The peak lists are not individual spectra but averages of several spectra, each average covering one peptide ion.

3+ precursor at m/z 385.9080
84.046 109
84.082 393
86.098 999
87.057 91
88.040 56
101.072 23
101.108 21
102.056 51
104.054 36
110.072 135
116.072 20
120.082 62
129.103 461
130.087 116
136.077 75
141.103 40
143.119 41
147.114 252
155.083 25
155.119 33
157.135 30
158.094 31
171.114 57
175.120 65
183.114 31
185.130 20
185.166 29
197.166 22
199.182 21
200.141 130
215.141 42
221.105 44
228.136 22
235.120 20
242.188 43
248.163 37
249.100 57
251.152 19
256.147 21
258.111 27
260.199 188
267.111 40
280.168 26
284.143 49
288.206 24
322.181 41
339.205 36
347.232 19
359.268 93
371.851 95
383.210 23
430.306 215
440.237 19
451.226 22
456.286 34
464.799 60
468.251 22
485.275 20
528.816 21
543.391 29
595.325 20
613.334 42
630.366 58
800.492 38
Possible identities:
- NIKEQIAVLK - 99%
Bond coverage: 8 of 9 | Source protein: Mechanosensitive channel MscK (mscK, P77338) | Organism: Escherichia coli
Fragment annotation: Imm-L/I = 86.098, y1-H2O+ = 129.103, Imm-K-NH3 = 84.082, y1+ = 147.114, y4+ = 430.306, y2+ = 260.199, a2+ = 200.141, y1-NH3+ = 130.087, Imm-E-H2O = 84.046, y3+ = 359.268, a1+ = 87.057, y8++ = 464.799, int. AV = 171.114, Imm-E = 102.056, y2-H2O+ = 242.188, b5+ = 613.334, int. AV-CO = 143.119, y7+ = 800.492, b3-NH3+ = 339.205, y8-NH3++ = 456.286, int. IA-CO = 157.135, y5+ = 543.391, int. EQ = 258.111, Imm-Q = 101.072, b4-NH3+ = 468.251, b2+ = 228.136, Imm-K = 101.108, int. IA = 185.130, b4+ = 485.275, b5-H2O+ = 595.325

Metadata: Material from Escherichia coli was analysed. Fragmentation = HCD.